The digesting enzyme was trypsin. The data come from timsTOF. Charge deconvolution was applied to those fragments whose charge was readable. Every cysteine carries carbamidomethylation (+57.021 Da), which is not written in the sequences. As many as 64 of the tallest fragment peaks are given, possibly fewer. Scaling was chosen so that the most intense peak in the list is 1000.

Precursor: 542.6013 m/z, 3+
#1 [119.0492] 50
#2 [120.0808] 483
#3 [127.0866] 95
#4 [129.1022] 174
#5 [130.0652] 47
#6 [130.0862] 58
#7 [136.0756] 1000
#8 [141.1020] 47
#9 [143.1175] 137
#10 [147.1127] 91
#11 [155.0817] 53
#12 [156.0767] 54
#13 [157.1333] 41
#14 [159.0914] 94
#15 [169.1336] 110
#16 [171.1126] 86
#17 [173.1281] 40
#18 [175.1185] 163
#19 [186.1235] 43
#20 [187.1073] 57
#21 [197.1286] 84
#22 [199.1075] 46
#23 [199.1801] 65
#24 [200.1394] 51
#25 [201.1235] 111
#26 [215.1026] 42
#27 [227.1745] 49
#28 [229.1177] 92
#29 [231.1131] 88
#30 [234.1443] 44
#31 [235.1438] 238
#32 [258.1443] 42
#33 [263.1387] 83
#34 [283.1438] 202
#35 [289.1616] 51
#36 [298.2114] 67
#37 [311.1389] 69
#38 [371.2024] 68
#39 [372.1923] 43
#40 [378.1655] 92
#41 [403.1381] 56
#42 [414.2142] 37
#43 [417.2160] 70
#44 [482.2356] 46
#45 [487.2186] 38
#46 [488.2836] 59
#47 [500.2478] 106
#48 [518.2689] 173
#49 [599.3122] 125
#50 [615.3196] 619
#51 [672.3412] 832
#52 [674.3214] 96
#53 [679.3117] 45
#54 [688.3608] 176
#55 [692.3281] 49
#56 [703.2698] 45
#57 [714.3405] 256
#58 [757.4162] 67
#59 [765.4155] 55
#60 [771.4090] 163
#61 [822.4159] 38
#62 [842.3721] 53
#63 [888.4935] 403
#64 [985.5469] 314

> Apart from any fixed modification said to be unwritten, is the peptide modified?
No, there is none to report.

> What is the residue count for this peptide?
Number of residues: 15.

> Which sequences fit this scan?
1) YVDLGGSYVGPTQNR (confidence 99%)

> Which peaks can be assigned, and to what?
127.09,internal GP-CO
136.08,Y immonium
143.12,internal LG-CO
155.08,internal GP
171.11,internal LG
175.12,y1
187.11,internal VD-CO
199.11,internal PT
201.12,internal DL-CO
215.10,internal VD
229.12,internal DL
235.14,a2
263.14,b2
289.16,y2
378.17,b3
417.22,y3
518.27,y4
615.32,y5
672.34,y6
692.33,b7
771.41,y7

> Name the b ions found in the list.
b2, b3 and b7.